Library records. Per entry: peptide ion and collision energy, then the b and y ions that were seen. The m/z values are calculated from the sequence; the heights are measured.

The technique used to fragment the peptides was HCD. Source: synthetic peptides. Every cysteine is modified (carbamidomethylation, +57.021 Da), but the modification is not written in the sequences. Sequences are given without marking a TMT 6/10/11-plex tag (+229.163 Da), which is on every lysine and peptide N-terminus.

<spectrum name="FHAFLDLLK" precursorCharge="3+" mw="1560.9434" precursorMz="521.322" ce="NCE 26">
<mz_array>245.184 257.652 293.171 301.726 366.705 376.276 423.247 480.761 489.360 514.298 537.303 585.335 593.845 602.444 717.471 732.403 830.555 845.487 960.514 977.623 1073.598</mz_array>
<intensity_array>1 6 22 2 40 48 14 100 53 9 22 16 4 19 34 9 12 2 6 2 1</intensity_array>
<label>"y2 2+" "b2 2+" "b3 2+" "y3 2+" "b4 2+" "y1" "b5 2+" "b6 2+" "y2" "b2" "b7 2+" "b3" "b8 2+" "y3" "y4" "b4" "y5" "b5" "b6" "y6" "b7"</label>
</spectrum>

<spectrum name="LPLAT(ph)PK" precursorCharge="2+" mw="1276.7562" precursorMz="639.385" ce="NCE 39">
<mz_array>343.254 376.276 440.307 468.262 473.328 553.391 624.428 935.516</mz_array>
<intensity_array>81 14 5 1 100 8 8 2</intensity_array>
<label>"b1" "y1" "b2" "y6 2+" "y2" "b3" "b4" "y6"</label>
</spectrum>

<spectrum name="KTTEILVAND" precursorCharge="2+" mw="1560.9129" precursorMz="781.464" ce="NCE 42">
<mz_array>248.088 516.329 572.871 587.428 622.405 688.476 789.523 918.566 1031.650 1144.734</mz_array>
<intensity_array>9 100 39 12 3 3 6 33 12 6</intensity_array>
<label>"y2" "b5 2+" "b6 2+" "b1" "b7 2+" "b2" "b3" "b4" "b5" "b6"</label>
</spectrum>

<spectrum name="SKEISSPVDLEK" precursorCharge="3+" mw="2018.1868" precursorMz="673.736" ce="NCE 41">
<mz_array>317.202 337.734 376.276 402.255 458.797 465.279 502.313 505.318 545.829 594.355 618.402 643.890 701.403 733.429 757.945 803.503 822.466 832.498 852.003 916.587 929.551 1003.619 1016.583 1090.651 1103.615 1216.699 1286.772 1345.741 1401.799 1514.883</mz_array>
<intensity_array>10 7 69 100 36 3 55 49 54 5 76 15 72 70 5 29 5 25 3 13 43 20 12 16 18 6 2 2 10 2</intensity_array>
<label>"b1" "b2 2+" "y1" "b3 2+" "b4 2+" "y6 2+" "b5 2+" "y2" "b6 2+" "b7 2+" "y3" "b8 2+" "b9 2+" "y4" "b10 2+" "b3" "b11 2+" "y5" "y11 2+" "b4" "y6" "b5" "y7" "b6" "y8" "y9" "b8" "y10" "b9" "b10"</label>
</spectrum>

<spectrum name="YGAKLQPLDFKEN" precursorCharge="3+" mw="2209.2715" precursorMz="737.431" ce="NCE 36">
<mz_array>133.061 393.234 439.779 450.255 496.321 521.292 560.350 608.876 619.361 665.418 722.932 766.430 796.466 845.501 878.550 881.019 881.457 909.530 994.541 1091.593 1119.693 1219.652</mz_array>
<intensity_array>2 13 20 4 28 7 100 3 9 11 40 29 4 2 5 2 11 5 4 24 9 2</intensity_array>
<label>"y1" "b1" "b4 2+" "b2" "b5 2+" "b3" "b6 2+" "b7 2+" "y3" "b8 2+" "b9 2+" "y4" "b10 2+" "y10 2+" "b4" "y11 2+" "y5" "y12 2+" "y6" "y7" "b6" "y8"</label>
</spectrum>

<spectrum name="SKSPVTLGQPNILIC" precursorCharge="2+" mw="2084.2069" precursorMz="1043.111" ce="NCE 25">
<mz_array>179.048 292.133 405.217 518.301 586.376 674.460 678.916 727.443 729.396 761.492 784.464 841.006 857.455 897.548 914.476 954.090 957.613 1027.560 1058.661 1128.608 1171.745 1228.767 1356.825</mz_array>
<intensity_array>4 6 5 2 2 2 25 1 27 3 22 78 1 100 3 88 6 1 3 2 6 2 18</intensity_array>
<label>"y1" "y2" "y3" "y4" "b7 2+" "b2" "b9 2+" "b10 2+" "y6" "b3" "b11 2+" "b12 2+" "y7" "b13 2+" "y8" "b14 2+" "b5" "y9" "b6" "y10" "b7" "b8" "b9"</label>
</spectrum>

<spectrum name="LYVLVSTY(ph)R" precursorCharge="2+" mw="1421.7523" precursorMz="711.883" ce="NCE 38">
<mz_array>175.119 343.254 418.149 506.318 605.386 606.228 705.297 718.470 817.539 818.381 904.570 917.449 1080.513</mz_array>
<intensity_array>100 80 16 57 53 25 20 57 31 27 9 26 41</intensity_array>
<label>"y1" "b1" "y2" "b2" "b3" "y4" "y5" "b4" "b5" "y6" "b6" "y7" "y8"</label>
</spectrum>

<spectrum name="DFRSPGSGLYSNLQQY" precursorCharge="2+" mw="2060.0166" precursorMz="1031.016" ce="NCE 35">
<mz_array>182.081 310.140 345.197 438.198 492.266 517.267 551.282 573.809 648.367 655.341 698.857 735.399 755.878 812.420 876.449 889.473 940.479 976.505 1033.526 1146.610 1309.674 1326.632 1396.706 1510.749 1623.833 1716.834 1751.891</mz_array>
<intensity_array>25 12 55 3 4 9 1 20 12 23 28 7 100 27 33 3 11 2 4 6 4 1 3 9 4 5 2</intensity_array>
<label>"y1" "y2" "b1" "y3" "b2" "b8 2+" "y4" "b9 2+" "b3" "b10 2+" "b11 2+" "b4" "b12 2+" "b13 2+" "b14 2+" "b6" "b15 2+" "b7" "b8" "b9" "b10" "y12" "b11" "b12" "b13" "y15" "b14"</label>
</spectrum>

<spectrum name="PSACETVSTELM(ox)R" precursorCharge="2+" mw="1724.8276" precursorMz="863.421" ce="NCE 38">
<mz_array>175.119 327.223 414.255 435.238 485.292 645.323 774.365 875.413 952.477 974.481 1061.513 1162.561 1291.604 1404.688 1551.723</mz_array>
<intensity_array>100 8 55 11 48 33 78 71 20 53 26 15 29 9 9</intensity_array>
<label>"y1" "b1" "b2" "y3" "b3" "b4" "b5" "b6" "y8" "b7" "b8" "b9" "b10" "b11" "b12"</label>
</spectrum>

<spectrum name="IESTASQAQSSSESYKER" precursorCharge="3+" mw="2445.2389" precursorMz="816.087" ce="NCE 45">
<mz_array>175.119 304.162 343.254 456.261 472.297 559.329 660.377 731.414 818.446 824.483 911.515 946.504 1017.541 1040.557 1127.589 1214.621 1301.653</mz_array>
<intensity_array>100 9 61 6 52 39 73 57 34 6 22 15 9 12 12 11 24</intensity_array>
<label>"y1" "y2" "b1" "y5 2+" "b2" "b3" "b4" "b5" "b6" "y4" "y5" "b7" "b8" "y6" "y7" "y8" "y9"</label>
</spectrum>

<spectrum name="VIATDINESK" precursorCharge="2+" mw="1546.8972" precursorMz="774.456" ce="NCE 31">
<mz_array>329.239 376.276 442.323 463.308 513.360 592.350 614.407 706.393 729.434 819.477 842.518 934.504 956.561 1035.552 1085.604 1106.589 1172.636 1219.673</mz_array>
<intensity_array>100 21 65 45 48 12 18 33 79 70 21 25 9 34 21 55 7 68</intensity_array>
<label>"b1" "y1" "b2" "y2" "b3" "y3" "b4" "y4" "b5" "y5" "b6" "y6" "b7" "y7" "b8" "y8" "b9" "y9"</label>
</spectrum>

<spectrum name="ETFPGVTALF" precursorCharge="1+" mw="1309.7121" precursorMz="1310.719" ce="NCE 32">
<mz_array>279.170 359.213 460.260 607.329 704.398 761.403 851.466 860.472 961.519 1032.556 1145.640</mz_array>
<intensity_array>2 20 51 100 32 43 5 49 34 40 25</intensity_array>
<label>"y2" "b1" "b2" "b3" "y7" "b5" "y8" "b6" "b7" "b8" "b9"</label>
</spectrum>

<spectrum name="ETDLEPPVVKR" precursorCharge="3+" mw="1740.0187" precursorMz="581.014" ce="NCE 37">
<mz_array>175.119 359.213 414.287 460.260 462.813 527.335 532.377 575.287 583.877 631.445 641.390 688.371 691.914 730.514 783.961 817.414 827.566 914.467 924.619 1053.662 1166.746 1209.656 1281.773</mz_array>
<intensity_array>13 8 8 3 100 2 1 59 13 2 2 26 8 3 6 60 15 2 28 3 1 1 1</intensity_array>
<label>"y1" "b1" "y5 2+" "b2" "y6 2+" "y7 2+" "y2" "b3" "y8 2+" "y3" "y9 2+" "b4" "y10 2+" "y4" "b10 2+" "b5" "y5" "b6" "y6" "y7" "y8" "b9" "y9"</label>
</spectrum>